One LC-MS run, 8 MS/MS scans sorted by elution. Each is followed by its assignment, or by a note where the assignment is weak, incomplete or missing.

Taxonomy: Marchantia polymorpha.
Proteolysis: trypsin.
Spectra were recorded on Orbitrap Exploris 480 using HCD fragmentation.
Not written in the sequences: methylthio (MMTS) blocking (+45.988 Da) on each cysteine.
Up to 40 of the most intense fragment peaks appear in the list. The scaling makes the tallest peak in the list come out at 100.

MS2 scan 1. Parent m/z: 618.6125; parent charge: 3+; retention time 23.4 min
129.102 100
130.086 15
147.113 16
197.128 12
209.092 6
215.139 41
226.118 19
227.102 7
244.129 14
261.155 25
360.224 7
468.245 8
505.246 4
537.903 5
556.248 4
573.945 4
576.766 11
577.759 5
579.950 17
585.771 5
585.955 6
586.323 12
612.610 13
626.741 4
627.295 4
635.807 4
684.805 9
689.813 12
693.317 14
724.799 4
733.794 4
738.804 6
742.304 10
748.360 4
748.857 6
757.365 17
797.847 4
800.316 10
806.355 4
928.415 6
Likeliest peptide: EIKDEESRNS[Phospho]PEVNK (confidence 0.85) or EIKDEES[Phospho]RNSPEVNK (confidence 0.15)
The site of the modification is ambiguous.
Modifications: phosphorylation on S10 | Formula: C72H121N22O33P | Monoisotopic mass: 1852.8204 Da | Intensity explained: 74% | Taxon: Marchantia polymorpha
Assignments for the first candidate:
129.102 100 y1-H2O
130.086 15 y1-NH3
147.113 16 y1
197.128 12 ?
209.092 6 int. PE-H2O
215.139 41 a2
226.118 19 ?
227.102 7 int. PE
244.129 14 y2-NH3
261.155 25 y2
360.224 7 y3
468.245 8 b4-H2O
505.246 4 ?
537.903 5 y13+++
556.248 4 ?
573.945 4 ?
576.766 11 ?
577.759 5 ?
579.950 17 ?
585.771 5 b10-H3PO4++
585.955 6 precursor-H3PO4+++
586.323 12 y5
612.610 13 precursor-H2O+++
626.741 4 ?
627.295 4 ?
635.807 4 y11-H3PO4++
684.805 9 ?
689.813 12 ?
693.317 14 y12-H3PO4++
724.799 4 ?
733.794 4 y12-NH3++
738.804 6 b12-H2O++
742.304 10 y12++
748.360 4 b13-H3PO4++
748.857 6 b13-H3PO4++ M+1
757.365 17 y13-H3PO4++
797.847 4 y13-NH3++
800.316 10 ?
806.355 4 y13++
928.415 6 ?

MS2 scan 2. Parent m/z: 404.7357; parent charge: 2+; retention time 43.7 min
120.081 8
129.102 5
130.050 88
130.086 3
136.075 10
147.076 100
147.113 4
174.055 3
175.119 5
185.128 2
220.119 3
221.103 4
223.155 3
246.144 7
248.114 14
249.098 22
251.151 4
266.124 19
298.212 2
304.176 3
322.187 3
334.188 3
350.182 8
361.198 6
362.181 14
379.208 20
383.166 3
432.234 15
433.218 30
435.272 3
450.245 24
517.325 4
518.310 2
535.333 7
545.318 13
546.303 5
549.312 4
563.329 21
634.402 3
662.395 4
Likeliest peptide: QHIALVQ (confidence 0.98)
Modifications: none | Formula: C36H61N11O10 | Monoisotopic mass: 807.4603 Da | Intensity explained: 86% | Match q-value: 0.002
Assignments:
120.081 8 ?
129.102 5 ?
130.050 88 y1-NH3
130.086 3 ?
136.075 10 ?
147.076 100 y1
147.113 4 ?
174.055 3 ?
175.119 5 ?
185.128 2 int. IA
220.119 3 ?
221.103 4 ?
223.155 3 int. HI-CO
246.144 7 y2
248.114 14 b2-H2O
249.098 22 b2-NH3
251.151 4 int. HI
266.124 19 b2
298.212 2 int. IAL
304.176 3 ?
322.187 3 int. HIA
334.188 3 ?
350.182 8 ?
361.198 6 b3-H2O
362.181 14 b3-NH3
379.208 20 b3
383.166 3 ?
432.234 15 b4-H2O
433.218 30 b4-NH3
435.272 3 int. HIAL
450.245 24 b4
517.325 4 ?
518.310 2 ?
535.333 7 a5
545.318 13 b5-H2O
546.303 5 b5-NH3
549.312 4 ?
563.329 21 b5
634.402 3 a6
662.395 4 b6

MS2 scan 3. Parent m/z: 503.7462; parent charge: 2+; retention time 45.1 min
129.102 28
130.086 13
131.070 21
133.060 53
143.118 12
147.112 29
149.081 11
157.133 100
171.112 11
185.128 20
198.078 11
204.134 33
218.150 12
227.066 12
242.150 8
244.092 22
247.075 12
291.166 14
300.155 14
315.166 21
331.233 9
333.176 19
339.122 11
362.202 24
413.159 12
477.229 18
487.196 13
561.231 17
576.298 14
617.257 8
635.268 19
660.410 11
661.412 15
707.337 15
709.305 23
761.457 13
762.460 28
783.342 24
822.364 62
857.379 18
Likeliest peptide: AIDMVDAGSK (confidence 0.99)
Modifications: none | Formula: C41H71N11O16S | Monoisotopic mass: 1005.4801 Da | Intensity explained: 45% | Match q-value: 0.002 | Taxon: Marchantia polymorpha
Assignments:
129.102 28 y1-H2O
130.086 13 y1-NH3
131.070 21 ?
133.060 53 ?
143.118 12 ?
147.112 29 y1
149.081 11 ?
157.133 100 a2
171.112 11 ?
185.128 20 b2
198.078 11 ?
204.134 33 ?
218.150 12 ?
227.066 12 ?
242.150 8 ?
244.092 22 int. DAG
247.075 12 ?
291.166 14 y3
300.155 14 b3
315.166 21 ?
331.233 9 ?
333.176 19 ?
339.122 11 ?
362.202 24 y4
413.159 12 ?
477.229 18 y5
487.196 13 ?
561.231 17 ?
576.298 14 y6
617.257 8 ?
635.268 19 ?
660.410 11 ?
661.412 15 ?
707.337 15 y7
709.305 23 ?
761.457 13 ?
762.460 28 ?
783.342 24 ?
822.364 62 y8
857.379 18 ?

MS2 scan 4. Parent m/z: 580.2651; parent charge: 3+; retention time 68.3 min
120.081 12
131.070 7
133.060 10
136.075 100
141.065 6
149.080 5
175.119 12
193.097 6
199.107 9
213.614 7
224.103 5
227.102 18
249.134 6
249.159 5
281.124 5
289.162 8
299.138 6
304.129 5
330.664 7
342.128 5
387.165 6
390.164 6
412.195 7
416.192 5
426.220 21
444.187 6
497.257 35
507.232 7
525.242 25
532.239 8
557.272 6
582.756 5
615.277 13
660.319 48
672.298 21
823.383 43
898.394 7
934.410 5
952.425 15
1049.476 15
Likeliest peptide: GT[Dehydrated]TGYLDPEYYAHNR (confidence 0.60) or GTT[Dehydrated]GYLDPEYYAHNR (confidence 0.30)
The site of the modification is ambiguous.
Assignments for the first candidate:
120.081 12 ?
131.070 7 ?
133.060 10 ?
136.075 100 imm Y
141.065 6 b2
149.080 5 ?
175.119 12 y1
193.097 6 ?
199.107 9 int. PE-CO
213.614 7 y3++
224.103 5 b3-H2O
227.102 18 int. PE
249.134 6 y4++
249.159 5 ?
281.124 5 b4-H2O
289.162 8 y2
299.138 6 b4
304.129 5 ?
330.664 7 y5++
342.128 5 int. DPE
387.165 6 ?
390.164 6 int. PEY
412.195 7 y6++
416.192 5 ?
426.220 21 y3
444.187 6 b5-H2O
497.257 35 y4
507.232 7 ?
525.242 25 y8++
532.239 8 ?
557.272 6 b6-H2O
582.756 5 y9++
615.277 13 ?
660.319 48 y5
672.298 21 b7-H2O
823.383 43 y6
898.394 7 b9-H2O
934.410 5 y7-H2O
952.425 15 y7
1049.476 15 y8

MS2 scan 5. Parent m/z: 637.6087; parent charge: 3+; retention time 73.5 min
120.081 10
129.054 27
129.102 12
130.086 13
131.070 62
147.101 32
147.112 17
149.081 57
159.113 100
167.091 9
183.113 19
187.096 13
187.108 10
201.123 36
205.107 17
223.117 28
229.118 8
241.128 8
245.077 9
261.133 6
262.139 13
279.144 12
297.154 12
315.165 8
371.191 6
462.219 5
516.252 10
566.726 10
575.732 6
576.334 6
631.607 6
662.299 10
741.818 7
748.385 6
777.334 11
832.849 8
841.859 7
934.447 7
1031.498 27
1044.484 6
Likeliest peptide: EVEAGEVSPVDVAEAEDK, carrying a calcium ion in place of two protons (+37.947 Da) at an undetermined site (confidence 0.40) or none of these (confidence 0.60)
Assignments:
120.081 10 ?
129.054 27 ?
129.102 12 y1-H2O
130.086 13 y1-NH3
131.070 62 ?
147.101 32 ?
147.112 17 y1
149.081 57 ?
159.113 100 ?
167.091 9 ?
183.113 19 ?
187.096 13 ?
187.108 10 ?
201.123 36 a2
205.107 17 ?
223.117 28 ?
229.118 8 b2
241.128 8 ?
245.077 9 ?
261.133 6 ?
262.139 13 y2
279.144 12 ?
297.154 12 ?
315.165 8 ?
371.191 6 int. VAEA
462.219 5 y4
516.252 10 ?
566.726 10 ?
575.732 6 ?
576.334 6 ?
631.607 6 precursor-H2O+++
662.299 10 y6
741.818 7 y14++
748.385 6 ?
777.334 11 y15++
832.849 8 y16-H2O++
841.859 7 y16++
934.447 7 ?
1031.498 27 ?
1044.484 6 ?

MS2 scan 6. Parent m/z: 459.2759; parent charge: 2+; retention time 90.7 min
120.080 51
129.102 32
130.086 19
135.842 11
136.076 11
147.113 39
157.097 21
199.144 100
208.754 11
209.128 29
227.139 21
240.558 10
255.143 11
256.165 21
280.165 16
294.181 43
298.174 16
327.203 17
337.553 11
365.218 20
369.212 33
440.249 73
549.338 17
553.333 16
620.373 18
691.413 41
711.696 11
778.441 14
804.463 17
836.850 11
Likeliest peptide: [Delta:H(2)C(2)]-ISAAALAFK (confidence 0.90)
Modifications: an acetaldehyde adduct on the N-terminus | Monoisotopic mass: 916.5382 Da | Intensity explained: 83% | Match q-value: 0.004 | Taxon: Marchantia polymorpha
Assignments:
120.080 51 imm F
129.102 32 y1-H2O
130.086 19 y1-NH3
135.842 11 ?
136.076 11 ?
147.113 39 y1
157.097 21 ?
199.144 100 a2
208.754 11 ?
209.128 29 b2-H2O
227.139 21 b2
240.558 10 ?
255.143 11 ?
256.165 21 int. AAL
280.165 16 b3-H2O
294.181 43 y2
298.174 16 b3
327.203 17 int. AAAL
337.553 11 ?
365.218 20 y3
369.212 33 b4
440.249 73 b5
549.338 17 y5
553.333 16 b6
620.373 18 y6
691.413 41 y7
711.696 11 ?
778.441 14 y8
804.463 17 ?
836.850 11 ?

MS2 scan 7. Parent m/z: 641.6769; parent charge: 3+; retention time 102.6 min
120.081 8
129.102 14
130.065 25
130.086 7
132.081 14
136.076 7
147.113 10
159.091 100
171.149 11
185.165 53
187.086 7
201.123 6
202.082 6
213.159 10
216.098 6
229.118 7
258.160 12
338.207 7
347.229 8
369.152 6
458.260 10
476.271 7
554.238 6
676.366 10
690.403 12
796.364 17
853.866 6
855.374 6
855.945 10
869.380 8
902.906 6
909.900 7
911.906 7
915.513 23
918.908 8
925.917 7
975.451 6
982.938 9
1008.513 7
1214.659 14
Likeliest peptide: VIDIMHGLEPQTIESLK (confidence 0.99)
Modifications: none | Formula: C85H143N21O27S | Monoisotopic mass: 1922.0183 Da | Intensity explained: 38% | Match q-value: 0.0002
Assignments:
120.081 8 ?
129.102 14 y1-H2O
130.065 25 ?
130.086 7 y1-NH3
132.081 14 ?
136.076 7 ?
147.113 10 y1
159.091 100 ?
171.149 11 ?
185.165 53 a2
187.086 7 ?
201.123 6 ?
202.082 6 ?
213.159 10 b2
216.098 6 ?
229.118 7 ?
258.160 12 ?
338.207 7 ?
347.229 8 y3
369.152 6 ?
458.260 10 y8++
476.271 7 y4
554.238 6 ?
676.366 10 y12++
690.403 12 y6
796.364 17 ?
853.866 6 ?
855.374 6 ?
855.945 10 y15++
869.380 8 ?
902.906 6 ?
909.900 7 ?
911.906 7 ?
915.513 23 y8
918.908 8 ?
925.917 7 ?
975.451 6 ?
982.938 9 ?
1008.513 7 b9
1214.659 14 y11

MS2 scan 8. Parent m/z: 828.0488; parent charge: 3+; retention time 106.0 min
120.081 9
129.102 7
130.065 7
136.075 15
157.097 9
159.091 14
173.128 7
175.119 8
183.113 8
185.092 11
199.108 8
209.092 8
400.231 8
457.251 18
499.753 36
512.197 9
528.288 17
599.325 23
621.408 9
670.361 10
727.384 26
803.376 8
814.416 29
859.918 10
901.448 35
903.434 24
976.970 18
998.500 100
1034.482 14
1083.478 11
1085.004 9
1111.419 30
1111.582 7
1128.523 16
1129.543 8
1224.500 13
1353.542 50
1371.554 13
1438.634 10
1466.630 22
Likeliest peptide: EPSTDFSLDDLELPSSGAAAGPGAR and a sodium ion in place of a proton (+21.982 Da), position not fixed by the fragments (confidence 0.90)
Taxon: Marchantia polymorpha
Assignments:
120.081 9 imm F
129.102 7 ?
130.065 7 ?
136.075 15 ?
157.097 9 int. PS-CO
159.091 14 ?
173.128 7 ?
175.119 8 y1
183.113 8 ?
185.092 11 int. PS
199.108 8 a2
209.092 8 b2-H2O
400.231 8 y4
457.251 18 y5
499.753 36 y12++
512.197 9 b5-H2O
528.288 17 y6
599.325 23 y7
621.408 9 ?
670.361 10 y8
727.384 26 y9
803.376 8 y17++
814.416 29 y10
859.918 10 y18++
901.448 35 y11
903.434 24 y19++
976.970 18 y20++
998.500 100 y12
1034.482 14 y21++
1083.478 11 ?
1085.004 9 y22++
1111.419 30 b10-H2O
1111.582 7 y13
1128.523 16 y23++
1129.543 8 ?
1224.500 13 b11-H2O
1353.542 50 b12-H2O
1371.554 13 b12
1438.634 10 ?
1466.630 22 b13-H2O